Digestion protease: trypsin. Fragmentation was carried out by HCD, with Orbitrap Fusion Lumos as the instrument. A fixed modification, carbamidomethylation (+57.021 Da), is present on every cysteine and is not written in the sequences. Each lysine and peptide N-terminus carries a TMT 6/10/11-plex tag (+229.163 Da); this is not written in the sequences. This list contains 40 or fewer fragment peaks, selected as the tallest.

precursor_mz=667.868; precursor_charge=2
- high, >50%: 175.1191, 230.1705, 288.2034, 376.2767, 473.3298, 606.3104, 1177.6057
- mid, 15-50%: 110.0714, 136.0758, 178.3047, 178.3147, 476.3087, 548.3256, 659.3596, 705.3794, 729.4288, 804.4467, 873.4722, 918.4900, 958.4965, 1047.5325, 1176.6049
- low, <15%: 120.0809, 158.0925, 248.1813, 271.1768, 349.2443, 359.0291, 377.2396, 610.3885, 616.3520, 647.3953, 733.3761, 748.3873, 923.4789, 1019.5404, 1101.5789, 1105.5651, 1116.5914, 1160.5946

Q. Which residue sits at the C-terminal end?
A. The residue is arginine (R).

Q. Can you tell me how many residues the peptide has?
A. It has 9 residues.

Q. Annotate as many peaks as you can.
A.
- 120.0809: Imm-F
- 158.0925: y1-NH3
- 175.1191: y1
- 230.1705: intact tag
- 271.1768: y2-NH3
- 288.2034: y2
- 349.2443: a1
- 377.2396: b1
- 606.3104: b3
- 659.3596: precursor-NH3++
- 705.3794: b4
- 729.4288: y6
- 804.4467: b5
- 918.4900: b6
- 958.4965: y8
- 1019.5404: a7
- 1047.5325: b7

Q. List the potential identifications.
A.
- FNDVVNEIR (firm)

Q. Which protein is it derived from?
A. Protein transport protein SEC24 B (SEC24B, Q9M291), residues 1034 to 1042; number of other genes with the same peptide: 4.

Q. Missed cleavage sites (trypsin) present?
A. Count: 0.